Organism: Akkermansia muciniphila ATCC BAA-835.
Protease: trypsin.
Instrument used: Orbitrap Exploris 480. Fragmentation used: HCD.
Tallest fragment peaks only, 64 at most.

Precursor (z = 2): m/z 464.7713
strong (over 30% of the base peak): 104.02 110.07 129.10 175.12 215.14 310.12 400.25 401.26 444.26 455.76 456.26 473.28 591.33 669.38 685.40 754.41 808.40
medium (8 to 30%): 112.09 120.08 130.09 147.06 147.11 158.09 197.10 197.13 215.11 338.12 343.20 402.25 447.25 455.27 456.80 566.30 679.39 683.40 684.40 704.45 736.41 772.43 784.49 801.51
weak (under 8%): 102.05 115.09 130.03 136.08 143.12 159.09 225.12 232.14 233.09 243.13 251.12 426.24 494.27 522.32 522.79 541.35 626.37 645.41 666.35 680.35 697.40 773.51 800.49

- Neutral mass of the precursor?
  927.528 Da, obtained as 2 × (m/z − 1.00728).

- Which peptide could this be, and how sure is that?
  1. EIGRAGLGR (confidence 99%)

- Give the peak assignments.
  y1	175.12
y2	232.14
y4	402.25
y5	473.28
y8^2+	400.25
b2	243.13
b4	456.26
b7	697.40
y1-NH3	158.09
y2-NH3	215.11
y7-NH3	669.38
b2-H2O	225.12
b6-H2O	566.30
b7-H2O	679.39
b8-H2O	736.41
a1	102.05
a2	215.14
p-H2O^2+	455.76
immonium R-NH3	112.09